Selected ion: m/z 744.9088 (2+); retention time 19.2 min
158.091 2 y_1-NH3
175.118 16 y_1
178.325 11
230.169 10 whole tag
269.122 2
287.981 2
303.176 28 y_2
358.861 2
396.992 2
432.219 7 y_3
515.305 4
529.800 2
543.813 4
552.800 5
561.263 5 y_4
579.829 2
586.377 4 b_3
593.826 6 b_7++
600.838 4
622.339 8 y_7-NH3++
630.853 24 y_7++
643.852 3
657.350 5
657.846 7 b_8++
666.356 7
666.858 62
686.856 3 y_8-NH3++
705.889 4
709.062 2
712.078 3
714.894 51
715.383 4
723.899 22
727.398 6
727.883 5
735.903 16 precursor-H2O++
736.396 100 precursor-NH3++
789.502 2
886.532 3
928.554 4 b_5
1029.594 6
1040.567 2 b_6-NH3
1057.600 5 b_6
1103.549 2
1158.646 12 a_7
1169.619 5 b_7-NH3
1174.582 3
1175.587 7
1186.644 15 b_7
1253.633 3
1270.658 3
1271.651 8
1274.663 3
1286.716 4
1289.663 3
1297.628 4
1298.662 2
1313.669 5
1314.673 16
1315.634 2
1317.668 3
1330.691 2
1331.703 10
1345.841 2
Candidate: VEK[+229.1629]WREEQR
Confidence: 0.99
Molecular formula: C62[13C]4H106N19[15N]O19; Calculated mass: 1487.8048 Da; Intensity explained: 48%; Source protein: Probable ATP-dependent RNA helicase DDX46 (DDX46, Q7L014); Location: 167-175; Species: Homo sapiens; Order not fixed by the main ion series: V1-E2, W4-R5

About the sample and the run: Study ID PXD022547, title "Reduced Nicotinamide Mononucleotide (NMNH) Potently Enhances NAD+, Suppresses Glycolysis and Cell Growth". Taxonomy: Homo sapiens. Recorded for this sample: material: cultured cells. Proteolysis was carried out with trypsin. MS2 spectra: HCD, acquired on Orbitrap Fusion Lumos.